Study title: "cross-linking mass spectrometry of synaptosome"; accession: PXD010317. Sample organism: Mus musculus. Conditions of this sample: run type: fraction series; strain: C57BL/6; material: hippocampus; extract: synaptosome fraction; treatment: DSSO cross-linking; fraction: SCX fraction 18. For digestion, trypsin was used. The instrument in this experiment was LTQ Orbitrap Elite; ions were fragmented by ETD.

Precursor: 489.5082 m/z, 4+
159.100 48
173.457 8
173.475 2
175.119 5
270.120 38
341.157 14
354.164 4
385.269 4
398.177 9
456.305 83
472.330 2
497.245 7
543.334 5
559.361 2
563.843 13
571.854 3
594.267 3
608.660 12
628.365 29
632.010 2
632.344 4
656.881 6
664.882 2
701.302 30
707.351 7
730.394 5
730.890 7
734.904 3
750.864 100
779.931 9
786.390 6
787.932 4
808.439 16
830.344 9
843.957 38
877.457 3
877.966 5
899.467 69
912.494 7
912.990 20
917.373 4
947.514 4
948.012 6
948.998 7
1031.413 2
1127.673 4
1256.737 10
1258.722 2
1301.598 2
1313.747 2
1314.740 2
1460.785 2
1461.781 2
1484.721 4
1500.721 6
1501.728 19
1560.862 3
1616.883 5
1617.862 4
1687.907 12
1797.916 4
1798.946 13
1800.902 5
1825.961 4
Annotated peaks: 175.119 -> y1 | 159.100 -> z1 | 385.269 -> z3 | 456.305 -> z4 | 543.334 -> z5 | 563.843 -> z10^2 | 628.365 -> z11^2 | 656.881 -> z12^2 | 730.394 -> z13^2 | 779.931 -> z14^2 | 808.439 -> z15^2 | 843.957 -> z16^2 | 912.494 -> z17^2 | 608.660 -> z17^3 | 270.120 -> c2 | 341.157 -> c3 | 398.177 -> c4 | 497.245 -> c5 | 701.302 -> c7 | 830.344 -> c8 | 917.373 -> c9 | 1031.413 -> c10 | 594.267 -> c11^2 | 707.351 -> c13^2 | 1500.721 -> c14 | 750.864 -> c14^2 | 786.390 -> c15^2 | 1797.916 -> c17 | 899.467 -> c17^2 | 1256.737 -> z11+H | 1313.747 -> z12+H | 1460.785 -> z13+H | 1616.883 -> z15+H | 1687.907 -> z16+H | 730.890 -> z13^2 M+1 | 1314.740 -> z12+H M+1 | 1461.781 -> z13+H M+1
Likeliest peptide: DHAGVM(ox)GESNRLLSALIR
Match confidence: 99%
PTMs: oxidation on M6
Theoretical neutral mass: 1954.0054 Da
Mass error: -0.9 ppm
Bonds covered: 15 of 17